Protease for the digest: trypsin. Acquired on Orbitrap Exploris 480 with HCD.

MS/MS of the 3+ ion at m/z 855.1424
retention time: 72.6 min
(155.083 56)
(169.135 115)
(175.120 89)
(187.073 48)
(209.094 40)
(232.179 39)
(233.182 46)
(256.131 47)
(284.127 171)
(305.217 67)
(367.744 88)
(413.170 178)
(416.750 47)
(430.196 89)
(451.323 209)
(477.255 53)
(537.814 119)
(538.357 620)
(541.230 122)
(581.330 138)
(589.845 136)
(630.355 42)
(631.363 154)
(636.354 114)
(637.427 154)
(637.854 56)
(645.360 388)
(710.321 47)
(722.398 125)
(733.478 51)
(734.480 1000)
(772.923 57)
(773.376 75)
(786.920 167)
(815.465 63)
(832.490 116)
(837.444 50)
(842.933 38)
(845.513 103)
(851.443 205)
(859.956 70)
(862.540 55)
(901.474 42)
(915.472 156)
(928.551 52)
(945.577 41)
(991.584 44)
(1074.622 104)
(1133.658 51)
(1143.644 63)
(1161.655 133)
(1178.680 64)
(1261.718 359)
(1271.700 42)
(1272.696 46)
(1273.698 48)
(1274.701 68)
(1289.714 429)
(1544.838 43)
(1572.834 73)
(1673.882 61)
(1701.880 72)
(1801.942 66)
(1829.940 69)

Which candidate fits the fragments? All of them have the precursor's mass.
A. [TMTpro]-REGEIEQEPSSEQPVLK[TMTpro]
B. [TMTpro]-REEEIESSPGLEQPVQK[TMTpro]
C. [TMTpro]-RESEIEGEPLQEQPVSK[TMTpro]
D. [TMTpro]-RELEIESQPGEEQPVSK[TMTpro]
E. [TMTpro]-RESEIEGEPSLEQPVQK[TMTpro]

D, sequence [TMTpro]-RELEIESQPGEEQPVSK[TMTpro].

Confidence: 0.99
Peak assignments: 451.323 -> y1, 538.357 -> y2, 637.427 -> y3, 734.480 -> y4, 367.744 -> y4 2+, 862.540 -> y5, 991.584 -> y6, 1274.701 -> y9, 637.854 -> y9 2+, 832.490 -> b4, 416.750 -> b4 2+, 945.577 -> b5, 1074.622 -> b6, 537.814 -> b6 2+, 1161.655 -> b7, 581.330 -> b7 2+, 1289.714 -> b8, 645.360 -> b8 2+, 722.398 -> b10 2+, 1572.834 -> b11, 786.920 -> b11 2+, 1701.880 -> b12, 851.443 -> b12 2+, 1829.940 -> b13, 915.472 -> b13 2+, 845.513 -> y5-NH3, 815.465 -> b4-NH3, 928.551 -> b5-NH3, 1143.644 -> b7-H2O, 1271.700 -> b8-H2O, 1272.696 -> b8-NH3, 636.354 -> b8-H2O 2+, 842.933 -> b12-NH3 2+, 1133.658 -> a7, 1261.718 -> a8, 1544.838 -> a11, 1673.882 -> a12, 1801.942 -> a13, 155.083 -> internal PG, 187.073 -> internal GE, 284.127 -> internal PGE, 413.170 -> internal PGEE, 541.230 -> internal PGEEQ, 305.217 -> tag ion, 1273.698 -> b8-NH3 M+1